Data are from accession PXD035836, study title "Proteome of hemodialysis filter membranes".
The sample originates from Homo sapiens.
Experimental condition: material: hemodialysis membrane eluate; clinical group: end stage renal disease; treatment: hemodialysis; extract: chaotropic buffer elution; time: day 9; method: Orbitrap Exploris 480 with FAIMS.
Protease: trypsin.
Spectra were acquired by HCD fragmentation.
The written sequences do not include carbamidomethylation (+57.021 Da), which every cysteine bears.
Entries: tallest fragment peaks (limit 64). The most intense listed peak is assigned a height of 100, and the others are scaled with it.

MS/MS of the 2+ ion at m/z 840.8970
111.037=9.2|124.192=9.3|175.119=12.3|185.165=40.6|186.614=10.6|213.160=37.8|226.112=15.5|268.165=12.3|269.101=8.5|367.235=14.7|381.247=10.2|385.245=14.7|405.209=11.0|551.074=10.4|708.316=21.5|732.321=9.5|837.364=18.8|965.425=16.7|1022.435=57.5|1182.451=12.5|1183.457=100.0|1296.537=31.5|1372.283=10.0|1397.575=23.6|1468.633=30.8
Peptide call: VLATLCGQ(deam)ESTDTER
Reliability: unlikely, 30%
Other contenders: VLATLCGQESTDTER picked at isotope +1 (unlikely, 15%); something unlisted (possible, 55%)
Neutral mass: 1679.779 Da
Fragment ions for the leading candidate: 175.119 y1; 185.165 a2; 213.160 b2; 367.235 b4-H2O; 385.245 b4; 405.209 y3; 708.316 y6; 837.364 y7; 1183.457 y10; 1296.537 y11; 1397.575 y12; 1468.633 y13